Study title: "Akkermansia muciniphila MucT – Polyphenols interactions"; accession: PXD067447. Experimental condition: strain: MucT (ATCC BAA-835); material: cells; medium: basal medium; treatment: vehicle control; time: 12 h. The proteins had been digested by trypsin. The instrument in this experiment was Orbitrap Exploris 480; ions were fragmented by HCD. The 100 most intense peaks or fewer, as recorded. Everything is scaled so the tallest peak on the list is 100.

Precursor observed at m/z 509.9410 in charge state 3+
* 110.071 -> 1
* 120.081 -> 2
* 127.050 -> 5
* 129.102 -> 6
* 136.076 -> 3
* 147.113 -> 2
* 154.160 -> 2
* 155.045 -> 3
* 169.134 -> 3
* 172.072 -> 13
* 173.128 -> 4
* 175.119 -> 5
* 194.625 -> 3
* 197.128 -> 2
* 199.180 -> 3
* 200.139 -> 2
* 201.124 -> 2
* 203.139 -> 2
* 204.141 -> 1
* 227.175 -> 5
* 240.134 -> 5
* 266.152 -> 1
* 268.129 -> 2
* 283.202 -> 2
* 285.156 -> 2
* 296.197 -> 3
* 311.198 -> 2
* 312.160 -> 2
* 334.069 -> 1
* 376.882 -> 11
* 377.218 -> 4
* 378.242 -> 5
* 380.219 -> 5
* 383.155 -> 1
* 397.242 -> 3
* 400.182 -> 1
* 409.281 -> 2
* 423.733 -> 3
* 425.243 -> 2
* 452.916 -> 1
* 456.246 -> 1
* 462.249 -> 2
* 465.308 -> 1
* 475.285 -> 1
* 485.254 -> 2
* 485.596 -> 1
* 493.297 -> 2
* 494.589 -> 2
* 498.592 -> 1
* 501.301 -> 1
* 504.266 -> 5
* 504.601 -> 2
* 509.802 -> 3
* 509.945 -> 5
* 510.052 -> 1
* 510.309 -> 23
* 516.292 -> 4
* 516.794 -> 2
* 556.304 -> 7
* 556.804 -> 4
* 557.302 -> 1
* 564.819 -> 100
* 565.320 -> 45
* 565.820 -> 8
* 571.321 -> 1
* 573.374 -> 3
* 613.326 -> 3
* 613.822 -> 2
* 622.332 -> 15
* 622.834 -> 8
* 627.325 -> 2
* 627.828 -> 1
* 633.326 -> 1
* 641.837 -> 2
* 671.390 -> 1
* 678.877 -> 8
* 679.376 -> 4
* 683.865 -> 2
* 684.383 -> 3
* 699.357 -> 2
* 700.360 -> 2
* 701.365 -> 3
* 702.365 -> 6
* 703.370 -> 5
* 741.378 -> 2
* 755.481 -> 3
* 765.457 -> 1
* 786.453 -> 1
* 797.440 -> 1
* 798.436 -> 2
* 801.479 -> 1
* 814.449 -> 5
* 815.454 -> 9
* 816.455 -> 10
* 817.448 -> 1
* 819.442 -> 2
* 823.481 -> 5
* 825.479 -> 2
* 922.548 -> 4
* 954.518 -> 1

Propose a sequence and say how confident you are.
  GNLDPGKLRDCIAR - 0.99

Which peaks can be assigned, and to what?
155.045: b2-NH3
172.072: b2
175.119: y1
268.129: b3-NH3
285.156: b3
383.155: b4-NH3
400.182: b4
423.733: y7++
452.916: y12+++
462.249: y4
504.266: parent-NH3+++
504.601: parent-NH3+++ isotope
516.292: y9++
516.794: y9++ isotope
556.304: y10-NH3++
556.804: y10-NH3++ isotope
557.302: y10-NH3++ 2nd isotope
564.819: y10++
565.320: y10++ isotope
565.820: y10++ 2nd isotope
613.326: y11-H2O++
613.822: y11-H2O++ isotope
622.332: y11++
622.834: y11++ isotope
633.326: b12-NH3++
641.837: b12++
678.877: y12++
679.376: y12++ isotope